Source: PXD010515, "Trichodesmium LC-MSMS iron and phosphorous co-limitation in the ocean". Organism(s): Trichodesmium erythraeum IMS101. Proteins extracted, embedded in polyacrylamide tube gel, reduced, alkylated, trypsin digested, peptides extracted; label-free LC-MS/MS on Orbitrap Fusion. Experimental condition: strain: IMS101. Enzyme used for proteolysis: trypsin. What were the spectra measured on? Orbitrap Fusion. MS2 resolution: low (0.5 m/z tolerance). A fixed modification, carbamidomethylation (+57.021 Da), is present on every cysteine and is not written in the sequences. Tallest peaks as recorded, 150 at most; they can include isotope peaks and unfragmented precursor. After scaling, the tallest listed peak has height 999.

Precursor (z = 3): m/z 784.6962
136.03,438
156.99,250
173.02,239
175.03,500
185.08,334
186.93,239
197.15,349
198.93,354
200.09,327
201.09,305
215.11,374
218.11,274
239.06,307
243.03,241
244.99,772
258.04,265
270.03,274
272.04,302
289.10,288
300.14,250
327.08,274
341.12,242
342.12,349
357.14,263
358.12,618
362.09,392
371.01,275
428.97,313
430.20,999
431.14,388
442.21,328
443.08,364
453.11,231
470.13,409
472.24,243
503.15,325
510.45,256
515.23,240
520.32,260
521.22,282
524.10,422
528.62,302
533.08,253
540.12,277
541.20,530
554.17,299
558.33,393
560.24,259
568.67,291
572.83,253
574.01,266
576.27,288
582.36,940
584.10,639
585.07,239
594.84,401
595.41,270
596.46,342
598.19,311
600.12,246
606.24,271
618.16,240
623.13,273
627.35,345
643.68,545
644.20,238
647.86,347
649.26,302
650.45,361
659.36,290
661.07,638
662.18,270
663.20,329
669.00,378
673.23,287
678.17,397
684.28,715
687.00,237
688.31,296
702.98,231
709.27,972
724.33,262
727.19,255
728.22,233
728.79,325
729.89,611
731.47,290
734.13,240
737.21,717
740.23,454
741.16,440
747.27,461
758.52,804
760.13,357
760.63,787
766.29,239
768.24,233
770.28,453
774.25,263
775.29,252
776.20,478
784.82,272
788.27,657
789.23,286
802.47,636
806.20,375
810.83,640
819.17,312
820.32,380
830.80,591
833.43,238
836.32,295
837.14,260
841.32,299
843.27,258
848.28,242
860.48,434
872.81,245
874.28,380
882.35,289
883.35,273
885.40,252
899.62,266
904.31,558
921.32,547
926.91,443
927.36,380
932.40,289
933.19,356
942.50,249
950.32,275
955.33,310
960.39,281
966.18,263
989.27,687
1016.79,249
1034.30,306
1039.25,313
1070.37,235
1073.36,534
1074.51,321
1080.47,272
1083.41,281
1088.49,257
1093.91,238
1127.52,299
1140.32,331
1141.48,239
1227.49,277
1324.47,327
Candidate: DEAPM[Oxidation]LYIGEEVGICTQPDAK
Certainty: 0.90
Modifications: oxidation on M5; Chemical formula: C100H158N24O37S2; Theoretical neutral mass: 2351.0661 Da; Mass error: +0.3 ppm; Explained intensity: 11%; Protein: D-fructose 1,6-bisphosphatase class 2/sedoheptulose 1,7-bisphosphatase (Tery_0948, Q117I5); Protein's organism: Trichodesmium erythraeum
Peak labels: 136.03 [immonium Y], 218.11 [y2], 244.99 [b2], 430.20 [y4], 431.14 [y4 M+1], 558.33 [y5], 560.24 [b5], 659.36 [y6], 673.23 [b6], 819.17 [y7], 836.32 [b7], 932.40 [y8], 989.27 [y9], 1088.49 [y10]